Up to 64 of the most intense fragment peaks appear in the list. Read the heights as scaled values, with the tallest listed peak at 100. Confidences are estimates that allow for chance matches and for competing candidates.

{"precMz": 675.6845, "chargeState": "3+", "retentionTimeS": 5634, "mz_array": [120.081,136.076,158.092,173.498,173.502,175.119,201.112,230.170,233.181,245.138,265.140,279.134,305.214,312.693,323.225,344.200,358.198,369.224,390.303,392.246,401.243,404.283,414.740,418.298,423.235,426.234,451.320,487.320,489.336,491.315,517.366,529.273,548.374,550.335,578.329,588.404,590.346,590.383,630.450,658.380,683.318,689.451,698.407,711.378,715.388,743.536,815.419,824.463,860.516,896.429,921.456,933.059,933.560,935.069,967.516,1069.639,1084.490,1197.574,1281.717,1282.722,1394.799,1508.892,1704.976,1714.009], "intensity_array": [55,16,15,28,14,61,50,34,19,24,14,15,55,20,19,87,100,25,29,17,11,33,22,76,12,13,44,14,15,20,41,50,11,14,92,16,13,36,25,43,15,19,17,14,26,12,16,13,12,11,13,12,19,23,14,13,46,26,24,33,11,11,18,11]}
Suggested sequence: [+304.2071]-LC[+57.0215]HLLGMNVMEFTR
Estimated confidence: high
Modified residues: a TMTpro tag on the N-terminus and carbamidomethylation on C2
Molecular formula: C82[13C]7H146N22[15N]2O23S3
Calculated mass: 2024.0330 Da
Precursor mass error: -0.7 ppm
Explained intensity: 38%
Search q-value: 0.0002
Peak labels: 120.081 = F immonium, 158.092 = y1-NH3, 175.119 = y1, 305.214 = intact tag, 358.198 = b3++, 390.303 = a1, 414.740 = b4++, 418.298 = b1, 423.235 = y3, 550.335 = a2, 578.329 = b2, 683.318 = y5, 715.388 = b3, 896.429 = y7, 1084.490 = y9, 1197.574 = y10

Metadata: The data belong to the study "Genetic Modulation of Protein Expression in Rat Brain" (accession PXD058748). The biological material was derived from Rattus norvegicus. enzyme=trypsin. Mass spectrometer Orbitrap Fusion, fragmentation HCD.